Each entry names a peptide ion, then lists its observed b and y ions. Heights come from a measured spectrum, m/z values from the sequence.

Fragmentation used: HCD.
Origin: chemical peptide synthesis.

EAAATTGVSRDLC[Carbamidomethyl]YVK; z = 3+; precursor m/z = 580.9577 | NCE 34
147.113 420 y1
201.087 200 b2
246.181 260 y2
272.124 70 b3
409.245 120 y3
477.247 10 y7++
520.763 70 y8++
569.275 100 y4
570.298 90 y9++
598.808 509 y10++
649.332 769 y11++
682.359 150 y5
699.856 999 y12++
735.375 529 y13++
770.893 380 y14++
788.378 70 b9
797.386 40 y6
806.412 60 y15++
1040.519 60 y8
1139.588 10 y9
1196.609 110 y10

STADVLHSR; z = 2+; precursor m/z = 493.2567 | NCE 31
175.119 90 y1
189.087 340 b2
256.651 50 y4++
260.124 30 b3
262.151 220 y2
306.185 80 y5++
363.698 130 y6++
375.151 230 b4
399.210 699 y3
449.741 160 y8++
474.219 50 b5
512.294 719 y4
611.362 559 y5
724.362 10 b7
726.389 719 y6
797.426 999 y7
898.474 30 y8

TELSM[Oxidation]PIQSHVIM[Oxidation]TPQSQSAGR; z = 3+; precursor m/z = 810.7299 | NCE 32
175.119 20 y1
231.098 999 b2
232.140 30 y2
344.182 170 b3
390.210 70 y4
415.709 110 y8++
431.214 90 b4
466.233 30 y9++
518.268 20 y5
578.249 30 b5
605.300 150 y6
714.357 70 y13++
733.359 60 y7
757.873 70 y14++
821.902 110 y15++
830.411 649 y8
878.444 30 y16++
926.970 959 y17++
931.459 270 y9
1000.488 130 y18++
1044.004 210 y19++
1078.495 210 y10
1100.546 150 y20++
1191.579 280 y11
1290.647 90 y12
1427.706 70 y13
1514.738 30 y14
1642.797 20 y15

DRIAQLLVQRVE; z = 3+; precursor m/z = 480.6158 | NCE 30
148.060 60 y1
272.135 20 b2
292.661 100 b5++
315.682 60 y5++
349.203 60 b6++
372.224 20 y6++
385.219 30 b3
403.230 80 y3
405.745 10 b7++
456.257 120 b4
531.289 549 y4
584.315 559 b5
597.359 50 b10++
630.357 999 y5
646.893 10 b11++
697.399 649 b6
743.441 290 y6
810.483 180 b7
856.525 50 y7
909.552 10 b8

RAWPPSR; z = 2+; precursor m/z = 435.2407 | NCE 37
175.119 999 y1
228.146 182 b2
228.632 76 y4++
256.142 197 b4++
262.151 30 y2
359.204 166 y3
414.225 726 b3
456.257 726 y4
511.278 61 b4
642.336 348 y5
695.362 151 b6
713.373 454 y6

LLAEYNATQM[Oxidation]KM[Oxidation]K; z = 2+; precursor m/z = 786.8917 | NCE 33
147.113 100 y1
227.175 999 b2
294.148 180 y2
298.213 450 b3
422.243 130 y3
427.255 220 b4
492.236 50 y8++
569.279 110 y4
573.768 170 y9++
590.318 40 b5
638.289 130 y10++
673.808 420 y11++
697.337 90 y5
704.361 40 b6
730.350 150 y12++
775.398 50 b7
798.385 200 y6
869.422 190 y7
876.446 10 b8
983.465 290 y8
1146.528 270 y9
1151.540 20 b10
1275.571 100 y10
1346.608 200 y11
1459.692 10 y12